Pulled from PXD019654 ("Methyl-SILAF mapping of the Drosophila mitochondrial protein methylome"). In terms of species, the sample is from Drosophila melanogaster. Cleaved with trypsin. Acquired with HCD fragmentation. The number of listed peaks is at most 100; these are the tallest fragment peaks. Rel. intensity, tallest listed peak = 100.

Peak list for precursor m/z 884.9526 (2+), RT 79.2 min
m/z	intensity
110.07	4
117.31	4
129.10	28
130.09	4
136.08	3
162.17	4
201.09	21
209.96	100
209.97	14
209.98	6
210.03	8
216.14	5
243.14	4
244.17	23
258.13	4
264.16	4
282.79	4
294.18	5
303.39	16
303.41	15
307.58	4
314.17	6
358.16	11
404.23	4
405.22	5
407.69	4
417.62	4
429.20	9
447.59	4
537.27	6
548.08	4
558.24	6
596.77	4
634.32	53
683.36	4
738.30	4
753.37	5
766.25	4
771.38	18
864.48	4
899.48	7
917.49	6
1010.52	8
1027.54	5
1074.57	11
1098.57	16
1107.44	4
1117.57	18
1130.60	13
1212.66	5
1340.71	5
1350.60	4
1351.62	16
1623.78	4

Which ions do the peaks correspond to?
294.18 y2 +FK, 537.27 y4 +DQ, 634.32 y5 +P, 771.38 y6 +H, 899.48 y7 +K, 1027.54 y8 +Q, 1098.57 y9 +A, 1340.71 y11 +EL, 201.09 b2 +AE, 314.17 b3 +L, 429.20 b4 +D, 558.24 b5 +E, 129.10 y1-H2O, 130.09 y1-NH3, 404.23 y3-H2O, 405.22 y3-NH3, 753.37 y6-H2O, 1010.52 y8-NH3, 1117.57 b10-H2O, 358.16 internal ELD, 110.07 Imm-H

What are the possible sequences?
AELDELAQKHPDQFK - 99%

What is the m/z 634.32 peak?
m/z 634.32 is due to y5, that is, the last 5 residues (PDQFK), charge 1+.

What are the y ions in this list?
y2, y4, y5, y6, y7, y8, y9 and y11.